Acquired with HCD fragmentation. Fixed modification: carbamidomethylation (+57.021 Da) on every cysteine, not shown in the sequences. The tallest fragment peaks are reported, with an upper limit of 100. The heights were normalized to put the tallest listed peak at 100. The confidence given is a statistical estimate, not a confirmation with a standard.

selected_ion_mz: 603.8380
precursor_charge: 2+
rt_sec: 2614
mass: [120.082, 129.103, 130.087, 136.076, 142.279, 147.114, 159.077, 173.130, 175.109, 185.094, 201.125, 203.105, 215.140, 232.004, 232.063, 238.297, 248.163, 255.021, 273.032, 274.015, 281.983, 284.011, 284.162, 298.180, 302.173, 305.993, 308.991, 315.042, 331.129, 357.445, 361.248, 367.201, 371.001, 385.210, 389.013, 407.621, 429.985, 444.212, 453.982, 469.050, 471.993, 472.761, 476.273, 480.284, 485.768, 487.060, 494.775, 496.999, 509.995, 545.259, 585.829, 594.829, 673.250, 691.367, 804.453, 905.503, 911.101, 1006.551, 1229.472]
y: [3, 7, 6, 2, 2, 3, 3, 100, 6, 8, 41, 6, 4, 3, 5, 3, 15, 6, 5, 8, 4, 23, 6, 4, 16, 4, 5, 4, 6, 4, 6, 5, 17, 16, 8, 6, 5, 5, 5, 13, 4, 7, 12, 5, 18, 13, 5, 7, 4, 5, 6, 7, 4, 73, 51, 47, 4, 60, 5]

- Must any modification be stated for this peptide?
  Modifications to report: none.

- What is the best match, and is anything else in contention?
  SLTTLSQDITK - 99%

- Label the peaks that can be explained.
  m/z 147.114: y1
m/z 248.163: y2
m/z 361.248: y3
m/z 476.273: y4
m/z 691.367: y6
m/z 804.453: y7
m/z 905.503: y8
m/z 1006.551: y9
m/z 201.125: b2
m/z 302.173: b3
m/z 129.103: y1-H2O
m/z 130.087: y1-NH3
m/z 494.775: y9-H2O++
m/z 284.162: b3-H2O
m/z 385.210: b4-H2O
m/z 173.130: a2
m/z 594.829: precursor-H2O++
m/z 175.109: int. TT-CO
m/z 185.094: int. TT-H2O
m/z 203.105: int. TT
m/z 215.140: int. LT
m/z 331.129: int. SQD
m/z 444.212: int. LSQD

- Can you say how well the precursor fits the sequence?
  The mass error is +9.2 ppm, as the calculated m/z is 603.8324.

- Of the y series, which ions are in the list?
  y1, y2, y3, y4, y6, y7, y8 and y9.

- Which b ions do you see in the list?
  b2 and b3.